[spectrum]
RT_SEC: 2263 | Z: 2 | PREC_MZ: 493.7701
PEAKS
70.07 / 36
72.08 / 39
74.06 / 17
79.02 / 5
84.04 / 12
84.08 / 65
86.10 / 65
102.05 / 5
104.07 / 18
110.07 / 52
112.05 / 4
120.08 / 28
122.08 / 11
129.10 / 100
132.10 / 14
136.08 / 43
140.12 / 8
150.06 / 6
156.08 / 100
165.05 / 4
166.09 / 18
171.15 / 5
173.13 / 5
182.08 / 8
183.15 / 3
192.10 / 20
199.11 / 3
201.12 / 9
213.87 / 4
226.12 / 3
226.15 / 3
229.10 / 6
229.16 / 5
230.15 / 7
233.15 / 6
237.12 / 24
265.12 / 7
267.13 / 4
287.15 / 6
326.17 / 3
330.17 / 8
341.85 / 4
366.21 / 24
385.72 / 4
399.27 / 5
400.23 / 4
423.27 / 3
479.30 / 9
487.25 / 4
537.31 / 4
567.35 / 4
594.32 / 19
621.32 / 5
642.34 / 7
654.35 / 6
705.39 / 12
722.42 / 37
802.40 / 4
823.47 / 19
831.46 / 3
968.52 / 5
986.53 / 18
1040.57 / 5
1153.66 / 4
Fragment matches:
156.08,y(1) +H
366.21,y(3) +PI
479.30,y(4) +L
594.32,y(5) +D
722.42,y(6) +K
823.47,y(7) +T
265.12,b(2) +YT
621.32,b(5) +KDL
831.46,b(7) +PI
705.39,y(6)-NH3
237.12,a(2)
986.53,precursor
230.15,int. TK
326.17,int. DLP
70.07,immonium P
74.06,immonium T
84.08,immonium K-NH3
86.10,immonium L/I
110.07,immonium H
136.08,immonium Y
Top candidate: YTKDLPIH
Confidence: near certain
Elemental formula: C46H71N11O13; Calculated monoisotopic mass: 985.5233 Da; Precursor mass error: +2.4 ppm; Explained intensity: 57%; Bonds covered: 6 of 7; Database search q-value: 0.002; Organism: Homo sapiens; Order not fixed by the main ion series: P6-I7

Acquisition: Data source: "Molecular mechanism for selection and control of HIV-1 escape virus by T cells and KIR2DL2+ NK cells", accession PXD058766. The study's record names Homo sapiens and Human immunodeficiency virus 1. Measurement was carried out with no protease digestion. Which instrument? Q Exactive HF.